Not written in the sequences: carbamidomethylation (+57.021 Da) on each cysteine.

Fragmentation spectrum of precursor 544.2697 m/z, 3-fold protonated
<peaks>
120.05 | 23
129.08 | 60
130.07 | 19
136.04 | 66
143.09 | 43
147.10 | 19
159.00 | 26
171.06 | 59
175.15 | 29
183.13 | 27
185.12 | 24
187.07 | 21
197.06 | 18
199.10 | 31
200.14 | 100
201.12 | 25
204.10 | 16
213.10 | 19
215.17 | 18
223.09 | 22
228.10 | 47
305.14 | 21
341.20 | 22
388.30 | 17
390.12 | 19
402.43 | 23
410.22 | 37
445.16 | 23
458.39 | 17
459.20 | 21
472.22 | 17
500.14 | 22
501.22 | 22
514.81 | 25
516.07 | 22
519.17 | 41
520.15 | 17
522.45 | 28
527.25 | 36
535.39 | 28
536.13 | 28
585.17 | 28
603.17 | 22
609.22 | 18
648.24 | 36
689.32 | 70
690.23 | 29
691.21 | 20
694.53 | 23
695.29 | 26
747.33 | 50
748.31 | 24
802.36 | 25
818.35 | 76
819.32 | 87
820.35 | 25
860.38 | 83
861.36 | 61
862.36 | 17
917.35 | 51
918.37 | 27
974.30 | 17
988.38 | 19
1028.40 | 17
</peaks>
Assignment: VVSDDSPIEGLEQSR
Assignment confidence: 99%
Alternatives: nothing close
Mods: none | Molecular formula: C67H111N19O28 | Error: +1.6 ppm | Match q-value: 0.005 | Protein match: ADF-H domain-containing protein (A0A913XP02) | Protein positions: 43-57 | Organism: Exaiptasia diaphana | Order taken from the database: S3-D5, P7-I8, Q13-S14
Fragment annotation: a2 171.06; y1 175.15; b2 199.10; y3 390.12; b9^2 472.22; b10^2 500.14; y4-H2O 501.22; y9^2 514.81; b5 516.07; y4 519.17; y4 iso1 520.15; b6-H2O 585.17; b6 603.17; y6 689.32; y6 iso1 690.23; y7 818.35; y9 1028.40

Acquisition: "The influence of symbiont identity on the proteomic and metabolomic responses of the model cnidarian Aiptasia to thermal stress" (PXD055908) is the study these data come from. The sample was sourced from Exaiptasia diaphana. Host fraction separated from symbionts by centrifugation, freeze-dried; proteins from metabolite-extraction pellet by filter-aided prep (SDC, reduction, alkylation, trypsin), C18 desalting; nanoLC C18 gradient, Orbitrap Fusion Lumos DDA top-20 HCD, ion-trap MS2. Sample conditions: material: host tissue fraction (symbionts removed). Cleaved with trypsin. Data were collected with HCD fragmentation on Orbitrap Fusion Lumos. Low-resolution MS/MS; allow 0.5 m/z on fragment masses.